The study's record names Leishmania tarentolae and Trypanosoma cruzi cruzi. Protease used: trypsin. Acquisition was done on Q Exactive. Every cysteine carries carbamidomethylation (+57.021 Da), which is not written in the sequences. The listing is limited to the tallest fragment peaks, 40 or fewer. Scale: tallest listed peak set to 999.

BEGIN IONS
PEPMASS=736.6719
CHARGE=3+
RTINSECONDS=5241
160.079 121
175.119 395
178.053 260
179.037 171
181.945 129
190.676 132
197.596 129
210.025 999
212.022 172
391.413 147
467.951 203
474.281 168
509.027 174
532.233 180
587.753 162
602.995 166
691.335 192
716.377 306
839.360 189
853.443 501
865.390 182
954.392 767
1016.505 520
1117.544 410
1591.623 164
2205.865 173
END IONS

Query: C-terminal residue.
Arginine (R).

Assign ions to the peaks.
954.392 [b7], 1016.505 [y7], 853.443 [y6], 1117.544 [y8], 175.119 [y1], 716.377 [y5], 839.360 [b6], 474.281 [y3], 587.753 [b9-H2O^2]

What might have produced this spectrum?
ERDFYQDHTYHNQWIR, 0.99

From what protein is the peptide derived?
Uncharacterized protein (C4B63_11g81, A0A2V2VQK2, Trypanosoma cruzi), residues 67 to 82; the same sequence is also encoded elsewhere (other genes: 3).

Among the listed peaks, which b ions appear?
b6 and b7.

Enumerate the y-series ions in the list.
y1, y3, y5, y6, y7 and y8.

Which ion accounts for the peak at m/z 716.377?
m/z 716.377 is labelled y5, which refers to the last 5 residues (NQWIR), charge 1+.